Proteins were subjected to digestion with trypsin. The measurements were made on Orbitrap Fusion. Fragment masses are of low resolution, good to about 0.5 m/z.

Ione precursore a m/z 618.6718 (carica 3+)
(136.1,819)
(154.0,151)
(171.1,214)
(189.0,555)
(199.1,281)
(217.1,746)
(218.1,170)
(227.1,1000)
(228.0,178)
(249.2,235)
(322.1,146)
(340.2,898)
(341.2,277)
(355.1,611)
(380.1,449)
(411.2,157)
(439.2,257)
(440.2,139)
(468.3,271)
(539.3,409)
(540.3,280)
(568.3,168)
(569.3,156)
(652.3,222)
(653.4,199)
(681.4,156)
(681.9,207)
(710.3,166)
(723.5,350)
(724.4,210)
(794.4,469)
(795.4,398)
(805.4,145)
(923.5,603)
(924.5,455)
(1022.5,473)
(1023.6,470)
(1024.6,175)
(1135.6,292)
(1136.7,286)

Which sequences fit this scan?
  SEYLPEIVEAAIAIHAK | 0.99

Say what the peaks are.
- Imm-Y, 136.1
- a2, 189.0
- b2-H2O, 199.1
- b2, 217.1
- y2, 218.1
- y3, 355.1
- b3, 380.1
- y4, 468.3
- y5, 539.3
- y11++, 568.3
- y6, 652.3
- y13++, 681.9
- y7, 723.5
- y7 iso1, 724.4
- y8, 794.4
- y9, 923.5
- y9 iso1, 924.5
- y10, 1022.5
- y11, 1135.6